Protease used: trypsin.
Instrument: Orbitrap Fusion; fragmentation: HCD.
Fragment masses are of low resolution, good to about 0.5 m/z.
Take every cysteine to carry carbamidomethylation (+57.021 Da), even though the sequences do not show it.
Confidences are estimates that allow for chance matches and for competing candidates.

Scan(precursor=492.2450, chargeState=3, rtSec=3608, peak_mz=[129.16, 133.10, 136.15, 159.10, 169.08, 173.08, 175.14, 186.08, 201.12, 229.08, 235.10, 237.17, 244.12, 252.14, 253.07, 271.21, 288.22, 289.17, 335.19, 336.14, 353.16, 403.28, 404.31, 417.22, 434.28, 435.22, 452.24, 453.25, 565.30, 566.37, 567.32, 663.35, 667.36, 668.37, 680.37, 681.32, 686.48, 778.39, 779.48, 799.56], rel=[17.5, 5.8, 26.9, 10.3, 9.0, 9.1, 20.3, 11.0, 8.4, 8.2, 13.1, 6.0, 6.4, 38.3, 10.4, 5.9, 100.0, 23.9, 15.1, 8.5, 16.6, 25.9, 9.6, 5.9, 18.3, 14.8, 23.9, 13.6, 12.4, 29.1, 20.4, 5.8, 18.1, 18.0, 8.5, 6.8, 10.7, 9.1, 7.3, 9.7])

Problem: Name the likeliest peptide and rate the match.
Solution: NHTVLDQTYDLR, 99%

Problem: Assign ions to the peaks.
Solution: 136.15: Y immonium | 175.14: y1 | 235.10: b2-NH3 | 252.14: b2 | 271.21: y2-NH3 | 288.22: y2 | 335.19: b3-H2O | 353.16: b3 | 403.28: y3 | 404.31: y3 M+1 | 434.28: b4-H2O | 452.24: b4 | 565.30: b5 | 566.37: y4 | 663.35: b6-NH3 | 667.36: y5 | 680.37: b6 | 778.39: y6-NH3

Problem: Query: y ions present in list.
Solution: y1, y2, y3, y4 and y5.

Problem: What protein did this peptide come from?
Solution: glutathione transferase (AB1Y20_009985, A0AB34K642), residues 96 to 107; number of other genes with the same peptide: 1.

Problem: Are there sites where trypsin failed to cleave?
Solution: No.

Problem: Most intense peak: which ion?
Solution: For m/z 288.22, the assignment is y2: the last 2 residues (LR), charge 1+.